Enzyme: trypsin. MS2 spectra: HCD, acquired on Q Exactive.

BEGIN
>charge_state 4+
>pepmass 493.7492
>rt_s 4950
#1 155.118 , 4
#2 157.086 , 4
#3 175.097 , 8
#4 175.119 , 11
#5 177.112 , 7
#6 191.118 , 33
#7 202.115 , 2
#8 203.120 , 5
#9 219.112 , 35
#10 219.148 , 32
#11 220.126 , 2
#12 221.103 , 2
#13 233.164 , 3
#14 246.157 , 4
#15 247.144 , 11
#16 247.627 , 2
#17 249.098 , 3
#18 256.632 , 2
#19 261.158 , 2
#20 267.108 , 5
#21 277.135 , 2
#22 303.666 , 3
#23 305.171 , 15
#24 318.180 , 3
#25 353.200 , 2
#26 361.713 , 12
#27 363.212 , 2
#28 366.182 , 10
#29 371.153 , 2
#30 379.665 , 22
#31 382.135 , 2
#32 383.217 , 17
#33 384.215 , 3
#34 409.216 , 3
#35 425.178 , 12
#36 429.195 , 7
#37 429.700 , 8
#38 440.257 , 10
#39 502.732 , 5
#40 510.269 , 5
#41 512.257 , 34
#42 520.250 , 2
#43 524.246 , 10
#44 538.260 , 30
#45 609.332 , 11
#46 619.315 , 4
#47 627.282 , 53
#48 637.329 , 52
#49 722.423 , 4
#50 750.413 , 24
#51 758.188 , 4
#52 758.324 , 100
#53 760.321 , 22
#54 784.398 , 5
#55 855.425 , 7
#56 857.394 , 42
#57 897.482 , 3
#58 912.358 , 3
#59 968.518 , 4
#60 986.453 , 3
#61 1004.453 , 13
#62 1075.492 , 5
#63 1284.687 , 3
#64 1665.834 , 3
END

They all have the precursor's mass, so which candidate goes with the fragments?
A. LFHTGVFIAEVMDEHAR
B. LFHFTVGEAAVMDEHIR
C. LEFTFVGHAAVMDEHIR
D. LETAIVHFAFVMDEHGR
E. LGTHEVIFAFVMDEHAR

Which one? E, LGTHEVIFAFVMDEHAR. b and y ions matched: 12 for A, 2 for B, 1 for C, 1 for D and 19 for E.

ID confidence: almost certain
Fragment ions: y1+ 175.119 | internal FA-CO 191.118 | internal FA 219.112 | internal FV-CO 219.148 | internal IF-CO 233.164 | y2+ 246.157 | internal FV 247.144 | y4-H2O++ 247.627 | internal HE-H2O 249.098 | y4++ 256.632 | internal IF 261.158 | internal HE 267.108 | internal AFV 318.180 | internal FAF 366.182 | y6-NH3++ 371.153 | y6++ 379.665 | internal DEH 382.135 | y3+ 383.217 | b4+ 409.216 | internal GTHE 425.178 | y7++ 429.195 | y7++ 13C 429.700 | y8++ 502.732 | a5+ 510.269 | y4+ 512.257 | b5-H2O+ 520.250 | b5+ 538.260 | a6+ 609.332 | b6-H2O+ 619.315 | y5+ 627.282 | b6+ 637.329 | a7+ 722.423 | b7+ 750.413 | y6+ 758.324 | y7+ 857.394 | b8+ 897.482 | b9+ 968.518 | y8-H2O+ 986.453 | y8+ 1004.453 | y9+ 1075.492